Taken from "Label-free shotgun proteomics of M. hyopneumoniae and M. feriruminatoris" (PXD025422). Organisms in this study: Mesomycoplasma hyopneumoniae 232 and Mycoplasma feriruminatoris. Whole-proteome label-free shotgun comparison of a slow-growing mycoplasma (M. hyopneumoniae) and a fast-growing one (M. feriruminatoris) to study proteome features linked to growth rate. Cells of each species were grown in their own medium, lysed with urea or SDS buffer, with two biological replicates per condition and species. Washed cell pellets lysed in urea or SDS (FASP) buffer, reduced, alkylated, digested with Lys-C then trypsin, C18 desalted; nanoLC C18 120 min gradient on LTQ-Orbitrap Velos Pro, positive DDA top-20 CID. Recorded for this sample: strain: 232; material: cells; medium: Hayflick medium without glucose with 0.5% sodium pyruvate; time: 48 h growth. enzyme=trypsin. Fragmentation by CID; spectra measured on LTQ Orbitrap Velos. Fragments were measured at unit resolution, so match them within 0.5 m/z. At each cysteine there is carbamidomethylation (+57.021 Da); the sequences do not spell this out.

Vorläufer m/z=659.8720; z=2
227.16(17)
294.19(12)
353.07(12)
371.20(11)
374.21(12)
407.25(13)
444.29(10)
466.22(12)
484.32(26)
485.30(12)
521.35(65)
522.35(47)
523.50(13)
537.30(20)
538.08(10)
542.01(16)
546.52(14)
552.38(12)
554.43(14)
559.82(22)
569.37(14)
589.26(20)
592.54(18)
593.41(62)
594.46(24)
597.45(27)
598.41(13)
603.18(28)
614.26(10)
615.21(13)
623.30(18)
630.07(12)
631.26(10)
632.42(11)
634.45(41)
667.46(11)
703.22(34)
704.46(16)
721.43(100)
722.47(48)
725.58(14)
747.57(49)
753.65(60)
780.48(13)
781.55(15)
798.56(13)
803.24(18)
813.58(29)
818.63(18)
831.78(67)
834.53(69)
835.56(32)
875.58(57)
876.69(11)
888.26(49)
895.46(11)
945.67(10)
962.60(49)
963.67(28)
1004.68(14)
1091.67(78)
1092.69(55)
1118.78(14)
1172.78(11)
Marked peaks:
521.35,y(4)
875.58,y(8)
747.57,y(6)
634.45,y(5)
484.32,b(5)-NH3
559.82,y(10)²⁺
818.63,y(7)
781.55,b(8)-NH3
1004.68,y(9)
1118.78,y(10)
554.43,b(6)-H2O
798.56,b(8)
780.48,b(8)-H2O
374.21,y(3)
876.69,y(8) M+1
667.46,b(7)-H2O
1172.78,b(11)
945.67,b(9)
444.29,b(4)
Shortlist:
1. SLNEGALIFNLK | firm
Mass error: +0.1 ppm
Intensity explained: 25%
Cleavages seen: 9 of 11
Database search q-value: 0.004
Protein: Membrane lipoprotein (mhp640, Q5ZZR7)
Precursor neutral mass: 1317.729 Da
Cleavage: one end was not made by the enzyme